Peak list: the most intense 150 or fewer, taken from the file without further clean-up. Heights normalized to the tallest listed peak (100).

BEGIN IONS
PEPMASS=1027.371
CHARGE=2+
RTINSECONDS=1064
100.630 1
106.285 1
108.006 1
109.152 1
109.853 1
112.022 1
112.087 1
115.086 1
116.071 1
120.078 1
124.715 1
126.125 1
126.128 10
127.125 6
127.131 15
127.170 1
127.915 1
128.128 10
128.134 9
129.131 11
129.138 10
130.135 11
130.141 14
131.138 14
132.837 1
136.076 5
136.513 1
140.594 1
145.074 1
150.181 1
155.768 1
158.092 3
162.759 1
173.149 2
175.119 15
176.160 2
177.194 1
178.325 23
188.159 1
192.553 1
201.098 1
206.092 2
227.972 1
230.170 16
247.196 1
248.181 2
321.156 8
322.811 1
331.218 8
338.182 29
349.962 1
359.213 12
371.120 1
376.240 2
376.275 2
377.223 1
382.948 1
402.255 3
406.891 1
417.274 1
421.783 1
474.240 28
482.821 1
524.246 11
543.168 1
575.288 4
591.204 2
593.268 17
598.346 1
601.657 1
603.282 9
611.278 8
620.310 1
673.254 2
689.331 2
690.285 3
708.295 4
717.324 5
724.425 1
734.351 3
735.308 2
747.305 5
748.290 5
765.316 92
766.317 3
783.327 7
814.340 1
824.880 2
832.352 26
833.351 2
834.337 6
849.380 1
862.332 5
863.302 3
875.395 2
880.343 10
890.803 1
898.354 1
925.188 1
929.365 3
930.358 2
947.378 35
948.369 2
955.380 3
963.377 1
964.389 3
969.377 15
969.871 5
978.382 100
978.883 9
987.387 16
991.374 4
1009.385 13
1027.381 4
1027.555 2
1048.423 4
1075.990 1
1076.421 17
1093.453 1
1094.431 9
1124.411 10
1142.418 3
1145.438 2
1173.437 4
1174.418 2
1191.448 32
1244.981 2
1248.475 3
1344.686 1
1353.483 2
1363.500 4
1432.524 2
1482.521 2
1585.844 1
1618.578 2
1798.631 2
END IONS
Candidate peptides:
#1 [TMT6plex]-EDENDDEDGDS[Phospho]GEYR 0.99
Modifications: a TMT 6/10/11-plex tag on the N-terminus and phosphorylation on S11
Elemental formula: C74[13C]4H114N20[15N]O42P
Matched intensity: 75%
Bonds covered: 13 of 14
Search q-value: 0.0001
Protein: Histidine-rich calcium-binding protein (Hrc, Q9WVE4)
Protein positions: 262-276
Organism: Mus musculus
Peaks accounted for:
112.087,imm. R-NH3
126.125,reporter ion
126.128,reporter ion
127.125,reporter ion
127.131,reporter ion
128.128,reporter ion
128.134,reporter ion
129.131,reporter ion
129.138,reporter ion
130.135,reporter ion
130.141,reporter ion
131.138,reporter ion
136.076,imm. Y
158.092,y1-NH3
175.119,y1
230.170,tag ion
321.156,y2-NH3
331.218,a1
338.182,y2
359.213,b1
474.240,b2
524.246,y4
575.288,a3
593.268,y5-H3PO4
603.282,b3
689.331,a4
708.295,y6-H3PO4
717.324,b4
765.316,y7-H3PO4
766.317,y7-H3PO4 iso1
814.340,b5-H2O
832.352,b5
833.351,b5 iso1
880.343,y8-H3PO4
929.365,b6-H2O
947.378,b6
978.382,precursor-H3PO4^2
978.883,precursor-H3PO4^2 iso1
1009.385,y9-H3PO4
1048.423,a7
1076.421,b7
1124.411,y10-H3PO4
1173.437,b8-H2O
1174.418,b8-NH3
1191.448,b8
1248.475,b9
1353.483,y12-H3PO4
1363.500,b10
1432.524,b11-H3PO4
1482.521,y13-H3PO4
1618.578,b13-H3PO4

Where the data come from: Taxonomy: Mus musculus. Sample conditions: strain: C57BL/6J; material: quadriceps muscle; extract: TiO2 phosphopeptide enrichment (acetyl-lysine flow-through); sex: male; mixed groups: young, aged, aged + Corylin, pooled reference. The sample was digested using trypsin. The instrument in this experiment was Orbitrap Fusion Lumos.